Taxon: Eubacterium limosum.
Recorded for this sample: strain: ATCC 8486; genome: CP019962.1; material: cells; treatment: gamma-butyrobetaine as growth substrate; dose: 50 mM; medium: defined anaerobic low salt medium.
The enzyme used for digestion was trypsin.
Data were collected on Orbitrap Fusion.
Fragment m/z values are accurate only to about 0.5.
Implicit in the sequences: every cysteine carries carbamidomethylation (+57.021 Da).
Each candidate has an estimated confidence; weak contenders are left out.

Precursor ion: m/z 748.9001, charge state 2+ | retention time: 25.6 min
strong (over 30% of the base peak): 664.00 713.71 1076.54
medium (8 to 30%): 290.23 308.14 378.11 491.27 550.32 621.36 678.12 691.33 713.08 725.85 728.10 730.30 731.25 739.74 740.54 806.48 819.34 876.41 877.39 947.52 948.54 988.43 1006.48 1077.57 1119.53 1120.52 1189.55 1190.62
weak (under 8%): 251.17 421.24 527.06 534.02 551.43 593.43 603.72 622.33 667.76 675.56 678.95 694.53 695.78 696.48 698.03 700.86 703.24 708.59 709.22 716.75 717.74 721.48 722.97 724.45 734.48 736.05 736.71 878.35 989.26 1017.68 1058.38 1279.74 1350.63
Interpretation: AVHLEAGQSIICAK
Reliability: 0.99
Elemental formula: C64H109N19O20S
Monoisotopic mass: 1495.7817 Da
Precursor mass error: +2.6 ppm
Cleavages seen: 12 of 13
Order not fixed by the main ion series: S9-I10
Peak identities: 290.23: b3-H2O; 308.14: b3; 378.11: y3; 421.24: b4; 491.27: y4; 550.32: b5; 551.43: b5 isotope; 593.43: a6; 621.36: b6; 622.33: b6 isotope; 664.00: y12(2+); 691.33: y6; 713.71: y13(2+); 739.74: precursor-H2O(2+); 806.48: b8; 819.34: y7; 876.41: y8; 877.39: y8 isotope; 947.52: y9; 948.54: y9 isotope; 988.43: b10-H2O; 989.26: b10-H2O isotope; 1006.48: b10; 1076.54: y10; 1077.57: y10 isotope; 1119.53: b11; 1120.52: b11 isotope; 1189.55: y11; 1190.62: y11 isotope; 1279.74: b12; 1350.63: b13